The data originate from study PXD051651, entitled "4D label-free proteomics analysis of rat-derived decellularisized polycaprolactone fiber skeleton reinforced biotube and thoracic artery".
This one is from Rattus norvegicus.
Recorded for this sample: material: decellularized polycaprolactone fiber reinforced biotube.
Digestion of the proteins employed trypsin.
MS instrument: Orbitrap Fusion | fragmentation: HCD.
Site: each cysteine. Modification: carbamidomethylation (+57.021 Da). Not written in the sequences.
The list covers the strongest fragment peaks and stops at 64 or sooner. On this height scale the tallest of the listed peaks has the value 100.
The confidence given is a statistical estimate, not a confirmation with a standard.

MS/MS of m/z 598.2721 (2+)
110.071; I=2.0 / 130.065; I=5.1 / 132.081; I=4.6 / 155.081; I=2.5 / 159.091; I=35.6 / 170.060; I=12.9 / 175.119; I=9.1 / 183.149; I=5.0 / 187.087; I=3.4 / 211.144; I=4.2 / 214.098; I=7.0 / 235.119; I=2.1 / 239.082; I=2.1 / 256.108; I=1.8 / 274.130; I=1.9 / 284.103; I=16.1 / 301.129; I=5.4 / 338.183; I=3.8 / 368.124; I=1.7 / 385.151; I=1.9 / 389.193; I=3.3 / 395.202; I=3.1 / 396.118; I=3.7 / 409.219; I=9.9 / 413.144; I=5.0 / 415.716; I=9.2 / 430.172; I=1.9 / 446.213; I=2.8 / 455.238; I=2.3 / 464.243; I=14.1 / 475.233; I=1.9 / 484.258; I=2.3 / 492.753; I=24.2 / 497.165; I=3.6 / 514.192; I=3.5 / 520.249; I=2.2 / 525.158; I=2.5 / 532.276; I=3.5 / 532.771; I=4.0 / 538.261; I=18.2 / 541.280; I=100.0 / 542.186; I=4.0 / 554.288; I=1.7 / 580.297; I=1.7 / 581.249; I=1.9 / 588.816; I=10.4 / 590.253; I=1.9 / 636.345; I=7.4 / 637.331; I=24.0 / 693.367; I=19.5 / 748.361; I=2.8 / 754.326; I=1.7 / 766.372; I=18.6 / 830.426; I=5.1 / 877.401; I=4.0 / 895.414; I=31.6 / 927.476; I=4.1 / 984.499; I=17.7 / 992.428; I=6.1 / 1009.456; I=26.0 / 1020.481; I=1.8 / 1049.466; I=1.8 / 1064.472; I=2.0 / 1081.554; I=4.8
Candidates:
* WNEEVEAYR | 99%
Elemental formula: C53H74N14O18
Mass error: -0.8 ppm
Intensity explained: 41%
Cleavages seen: 8 of 8
Source protein: Apolipoprotein A-I (Apoa1, P04639)
Residues: 131-139
Species: Rattus norvegicus
Neutral mass: 1194.530 Da
Marked peaks: imm W 159.091, y7 895.414, y8 1009.456, y5 637.331, y6 766.372, y4 538.261, b2-NH3 284.103, y3 409.219, y1 175.119, y8-NH3 992.428, b2 301.129, b3-NH3 413.144, b4-NH3 542.186, y7-H2O 877.401, y2 338.183, y6-H2O 748.361, y4-H2O 520.249, b3 430.172